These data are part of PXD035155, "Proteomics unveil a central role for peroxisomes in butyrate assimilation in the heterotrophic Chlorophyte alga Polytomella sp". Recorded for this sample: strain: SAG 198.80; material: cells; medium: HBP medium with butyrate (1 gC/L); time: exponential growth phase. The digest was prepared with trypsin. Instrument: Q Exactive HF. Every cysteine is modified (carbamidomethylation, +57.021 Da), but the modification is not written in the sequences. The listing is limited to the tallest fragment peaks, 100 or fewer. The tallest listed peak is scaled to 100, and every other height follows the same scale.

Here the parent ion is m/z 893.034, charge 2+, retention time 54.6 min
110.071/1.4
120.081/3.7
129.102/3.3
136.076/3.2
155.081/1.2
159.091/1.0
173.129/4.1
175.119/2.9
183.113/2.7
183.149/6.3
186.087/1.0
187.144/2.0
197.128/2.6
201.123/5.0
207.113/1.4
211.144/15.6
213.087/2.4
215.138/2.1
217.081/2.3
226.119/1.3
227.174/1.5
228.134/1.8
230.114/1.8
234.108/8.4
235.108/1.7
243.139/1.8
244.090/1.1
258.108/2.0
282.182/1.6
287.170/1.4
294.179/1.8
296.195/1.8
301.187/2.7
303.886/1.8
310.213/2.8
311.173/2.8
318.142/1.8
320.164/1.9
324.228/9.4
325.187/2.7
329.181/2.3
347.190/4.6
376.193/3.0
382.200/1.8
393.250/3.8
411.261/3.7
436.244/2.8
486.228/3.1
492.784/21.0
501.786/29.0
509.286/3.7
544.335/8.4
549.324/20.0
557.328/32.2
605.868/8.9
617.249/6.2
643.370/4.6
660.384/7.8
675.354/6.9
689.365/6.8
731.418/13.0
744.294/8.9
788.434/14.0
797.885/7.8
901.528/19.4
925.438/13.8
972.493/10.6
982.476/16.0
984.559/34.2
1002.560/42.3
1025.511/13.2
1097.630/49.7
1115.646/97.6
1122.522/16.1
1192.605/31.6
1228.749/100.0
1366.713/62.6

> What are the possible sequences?
  IPVVGGHAGITILPLISQ (confidence 0.99)

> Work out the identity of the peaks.
y2+ 234.11, y3+ 347.19, y5+ 557.33, b2+ 211.14, b3+ 310.21, b7+ 660.38, b8+ 731.42, b9+ 788.43, b10+ 901.53, b11+ 1002.56, b11++ 501.79, b12+ 1115.65, b13+ 1228.75, y2-NH3+ 217.08, y3-H2O+ 329.18, b11-H2O+ 984.56, b11-H2O++ 492.78, b12-H2O+ 1097.63, b12-H2O++ 549.32, b13-H2O++ 605.87, a2+ 183.15, internal-IS-CO 173.13, internal-IS-H2O 183.11, internal-IT-CO 187.14, internal-PV 197.13, internal-IS 201.12, internal-IT 215.14, internal-IL 227.17, internal-PVV 296.20, internal-ILP 324.23, internal-PLIS 411.26, imm. H 110.07

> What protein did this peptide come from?
Malate dehydrogenase (PPAR00522_LOCUS4260, A0A6U0UL10, Polytomella parva), residues 189 to 206.